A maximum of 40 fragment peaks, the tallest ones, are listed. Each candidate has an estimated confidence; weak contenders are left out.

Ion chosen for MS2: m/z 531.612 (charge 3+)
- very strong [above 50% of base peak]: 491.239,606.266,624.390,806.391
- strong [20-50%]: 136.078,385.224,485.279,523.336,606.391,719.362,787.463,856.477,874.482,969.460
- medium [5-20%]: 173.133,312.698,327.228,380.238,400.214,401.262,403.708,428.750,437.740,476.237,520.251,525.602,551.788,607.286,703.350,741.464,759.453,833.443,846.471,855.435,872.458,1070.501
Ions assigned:
491.239,y4
606.266,y5 +D
719.362,y6 +L
806.391,y7 +S
969.460,y8 +Y
1070.501,y9 +T
523.336,b5
624.390,b6 +T
312.698,b6^2+
787.463,b7 +Y
874.482,b8 +S
437.740,b8^2+
551.788,b10^2+ +LD
385.224,b7-H2O^2+
856.477,b8-H2O
485.279,b9-H2O^2+
759.453,a7
525.602,parent-H2O^3+
136.078,immonium Y
Hits:
  RIGPVTYSLDGC[Carbamidomethyl]VR (prob. 90%)
Modified residues: carbamidomethylation on C12
Chemical formula: C68H113N21O21S
Theoretical neutral mass: 1591.8141 Da
Matched intensity: 78%
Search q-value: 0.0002
Source protein: Laminin subunit alpha-2 (Lama2, Q60675)
Species: Mus musculus
Order taken from the database: R1-V5, G11-R14

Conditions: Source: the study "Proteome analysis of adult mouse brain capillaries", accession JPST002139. Sample organism: Mus musculus. Protease: trypsin. Instrument: TripleTOF 5600.